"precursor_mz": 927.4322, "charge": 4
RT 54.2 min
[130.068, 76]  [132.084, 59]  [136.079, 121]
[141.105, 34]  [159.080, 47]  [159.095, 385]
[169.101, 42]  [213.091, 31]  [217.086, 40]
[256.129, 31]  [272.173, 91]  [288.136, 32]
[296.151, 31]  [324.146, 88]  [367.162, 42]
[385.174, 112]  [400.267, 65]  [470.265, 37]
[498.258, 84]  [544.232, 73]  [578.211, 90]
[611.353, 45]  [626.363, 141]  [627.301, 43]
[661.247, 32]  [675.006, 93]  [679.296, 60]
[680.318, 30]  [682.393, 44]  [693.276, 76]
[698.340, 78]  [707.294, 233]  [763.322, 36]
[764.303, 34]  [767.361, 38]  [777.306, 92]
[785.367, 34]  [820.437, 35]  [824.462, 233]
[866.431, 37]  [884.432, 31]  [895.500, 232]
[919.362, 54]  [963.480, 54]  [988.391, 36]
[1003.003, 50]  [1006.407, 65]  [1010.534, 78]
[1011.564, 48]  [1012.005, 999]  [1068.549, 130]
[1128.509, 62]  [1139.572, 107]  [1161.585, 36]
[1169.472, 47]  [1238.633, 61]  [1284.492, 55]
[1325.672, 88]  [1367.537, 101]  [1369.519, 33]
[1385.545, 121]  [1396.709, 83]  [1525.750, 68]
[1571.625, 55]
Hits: {"HWGYYPDSYDTWIPASEIEASVEDAPTPEKPR": "99%"}
PTMs: none; Formula: C169H236N40O55; Precursor mass error: +2.6 ppm; Cleavages seen: 21 of 31; Organism: Homo sapiens; Precursor neutral mass: 3705.700 Da; Residues whose order the peaks leave open: H1-W2, G3-Y4, P6-S8, A15-I18, P26-T27, P28-E29, P31-R32
Ions assigned:
272.17,y2
400.27,y3
626.36,y5
824.46,y7
895.50,y8
1010.53,y9
1139.57,y10
1238.63,y11
1325.67,y12
1396.71,y13
1525.75,y14
963.48,y18^2
1012.01,y19^2
675.01,y19^3
1068.55,y20^2
1161.59,y21^2
324.15,b2
544.23,b4
707.29,b5
1006.41,b8
1169.47,b9
1284.49,b10
1385.55,b11
693.28,b11^2
1571.63,b12
1003.00,y19-18^2
988.39,b8-18
1367.54,b11-18
777.31,b12-18^2
296.15,a2
679.30,a5
256.13,int(PAS)
288.14,int(TW)
385.17,int(PASE)
498.26,int(PASEI)
578.21,int(PDSYD)
627.30,int(PASEIE)

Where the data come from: The sample was sourced from Homo sapiens. Fragmentation | HCD.